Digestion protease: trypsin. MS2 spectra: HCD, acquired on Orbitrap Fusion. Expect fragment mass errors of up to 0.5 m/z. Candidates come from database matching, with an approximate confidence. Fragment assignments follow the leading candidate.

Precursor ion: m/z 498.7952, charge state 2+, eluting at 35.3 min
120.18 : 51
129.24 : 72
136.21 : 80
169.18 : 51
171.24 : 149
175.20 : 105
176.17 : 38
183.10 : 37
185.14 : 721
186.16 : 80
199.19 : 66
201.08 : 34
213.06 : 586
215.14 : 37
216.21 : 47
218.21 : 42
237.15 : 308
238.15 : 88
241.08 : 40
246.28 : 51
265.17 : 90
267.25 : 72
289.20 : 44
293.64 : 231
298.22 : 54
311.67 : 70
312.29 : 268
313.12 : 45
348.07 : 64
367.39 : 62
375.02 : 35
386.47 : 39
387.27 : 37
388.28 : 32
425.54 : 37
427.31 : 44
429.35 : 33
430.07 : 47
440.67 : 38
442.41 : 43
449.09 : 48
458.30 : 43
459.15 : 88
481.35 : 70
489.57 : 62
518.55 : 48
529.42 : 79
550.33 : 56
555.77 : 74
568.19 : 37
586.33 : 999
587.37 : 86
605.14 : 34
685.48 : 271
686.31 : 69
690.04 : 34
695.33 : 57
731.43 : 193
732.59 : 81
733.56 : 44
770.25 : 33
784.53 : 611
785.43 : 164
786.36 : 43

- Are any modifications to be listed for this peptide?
  Nope.

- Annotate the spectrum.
  175.20 y1, 185.14 a2, 213.06 b2, 246.28 y2, 293.64 y5^2, 312.29 b3, 586.33 y5, 587.37 y5 M+1, 685.48 y6, 686.31 y6 M+1, 784.53 y7, 785.43 y7 M+1

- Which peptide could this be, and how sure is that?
  VIVVPNEAR - 99%

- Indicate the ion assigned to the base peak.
  m/z 586.33 is labelled y5, which refers to the last 5 residues (PNEAR), charge 1+.

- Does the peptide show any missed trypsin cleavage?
  The peptide contains none.

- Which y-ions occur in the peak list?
  y1, y2, y5, y6 and y7.

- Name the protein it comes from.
  Translation initiation factor IF-2 (infB, A0A2N9AQR3), residues 738 to 746.